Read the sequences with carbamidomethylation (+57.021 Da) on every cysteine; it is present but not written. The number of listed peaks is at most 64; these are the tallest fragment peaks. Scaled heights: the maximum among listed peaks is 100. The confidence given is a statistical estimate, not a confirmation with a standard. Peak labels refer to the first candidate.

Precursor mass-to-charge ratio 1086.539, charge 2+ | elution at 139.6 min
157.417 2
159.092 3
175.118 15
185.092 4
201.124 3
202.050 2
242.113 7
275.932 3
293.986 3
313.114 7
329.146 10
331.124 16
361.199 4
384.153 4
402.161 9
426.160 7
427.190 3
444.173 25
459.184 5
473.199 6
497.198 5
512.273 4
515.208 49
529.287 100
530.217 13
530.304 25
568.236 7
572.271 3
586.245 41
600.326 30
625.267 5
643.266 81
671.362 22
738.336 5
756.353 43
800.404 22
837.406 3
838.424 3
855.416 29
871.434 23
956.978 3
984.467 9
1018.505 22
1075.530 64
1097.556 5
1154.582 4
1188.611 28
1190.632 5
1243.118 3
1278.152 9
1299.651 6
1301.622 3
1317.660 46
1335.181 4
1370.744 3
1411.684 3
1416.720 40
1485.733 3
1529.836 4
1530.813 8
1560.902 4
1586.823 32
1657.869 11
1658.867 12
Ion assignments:
* 175.118 = y(1)
* 361.199 = y(2)
* 529.287 = y(4)
* 600.326 = y(5)
* 671.362 = y(6)
* 800.404 = y(7)
* 871.434 = y(8)
* 1018.505 = y(9)
* 1075.530 = y(10)
* 1188.611 = y(11)
* 1317.660 = y(12)
* 1416.720 = y(13)
* 1586.823 = y(15)
* 1657.869 = y(16)
* 185.092 = b(2)
* 242.113 = b(3)
* 329.146 = b(4)
* 444.173 = b(5)
* 515.208 = b(6)
* 586.245 = b(7)
* 643.266 = b(8)
* 756.353 = b(9)
* 855.416 = b(10)
* 984.467 = b(11)
* 1097.556 = b(12)
* 1154.582 = b(13)
* 1301.622 = b(14)
* 1299.651 = y(12)-H2O
* 956.978 = y(19)-H2O++
* 426.160 = b(5)-H2O
* 497.198 = b(6)-H2O
* 568.236 = b(7)-H2O
* 625.267 = b(8)-H2O
* 738.336 = b(9)-H2O
* 837.406 = b(10)-H2O
* 331.124 = int. AGSD
* 159.092 = immonium W
* 1658.867 = y(16) M+1
Shortlist:
1. (ac)-AAGSDAAGLVELGFAEAAPAWR (prob. 0.99)
Mods: acetylation on the N-terminus; Molecular formula: C97H146N26O31; Bond coverage: 19 of 21; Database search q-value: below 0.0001; Protein match: Programmed cell death protein 2 (Pdcd2, A0A3L7I7X1); Residues: 2-23; Taxon: Cricetulus griseus; Order not fixed by the main ion series: A1-A2, P19-A20

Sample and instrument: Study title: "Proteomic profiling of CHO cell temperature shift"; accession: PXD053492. The origin of the sample is Cricetulus griseus. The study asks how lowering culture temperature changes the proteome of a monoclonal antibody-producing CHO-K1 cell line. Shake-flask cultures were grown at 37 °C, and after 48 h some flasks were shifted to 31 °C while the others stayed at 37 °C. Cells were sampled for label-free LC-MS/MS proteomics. Sample conditions: strain: CHO-K1 (monoclonal antibody producing); material: cells; medium: SFM-II; treatment: 37 °C (no shift). The digestion used trypsin. These are HCD spectra acquired on Orbitrap Eclipse.